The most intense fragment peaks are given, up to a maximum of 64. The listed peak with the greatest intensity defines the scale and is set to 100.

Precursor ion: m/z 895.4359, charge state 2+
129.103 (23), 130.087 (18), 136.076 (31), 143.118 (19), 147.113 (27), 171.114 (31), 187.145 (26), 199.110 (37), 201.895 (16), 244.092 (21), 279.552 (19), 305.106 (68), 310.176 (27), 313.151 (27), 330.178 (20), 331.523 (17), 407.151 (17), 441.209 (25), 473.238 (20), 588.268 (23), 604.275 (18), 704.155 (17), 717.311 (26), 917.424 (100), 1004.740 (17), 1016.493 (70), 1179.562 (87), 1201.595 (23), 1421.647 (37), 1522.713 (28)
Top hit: GLPTNQYVTVEDYYK (99%)
Molecular formula: C82H120N18O27
Mass error: +0.1 ppm
Bond coverage: 11 of 14
Order not fixed by the main ion series: G1-L2, N5-Q6, T9-V10
What each peak is: 147.11 = y1+, 310.18 = y2+, 473.24 = y3+, 588.27 = y4+, 717.31 = y5+, 917.42 = y7+, 1016.49 = y8+, 1179.56 = y9+, 1421.65 = y11+, 1522.71 = y12+, 171.11 = b2+, 129.10 = y1-H2O+, 130.09 = y1-NH3+, 143.12 = a2+, 199.11 = internal PT, 313.15 = internal PTN, 441.21 = internal PTNQ, 604.28 = internal PTNQY, 136.08 = imm Y

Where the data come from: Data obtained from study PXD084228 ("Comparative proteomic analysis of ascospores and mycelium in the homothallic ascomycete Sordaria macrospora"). The sample under study is from Sordaria macrospora. The study compares the proteomes of wild-type Sordaria macrospora sexual spores (ascospores) and vegetative mycelium to understand spore stress resistance. Three biological replicates per stage were analysed by label-free quantitative LC-MS after gel fractionation of each sample. Sample conditions: genotype: wild type; medium: SWG medium. Protease: trypsin. Instrument: Q Exactive HF; fragmentation: HCD.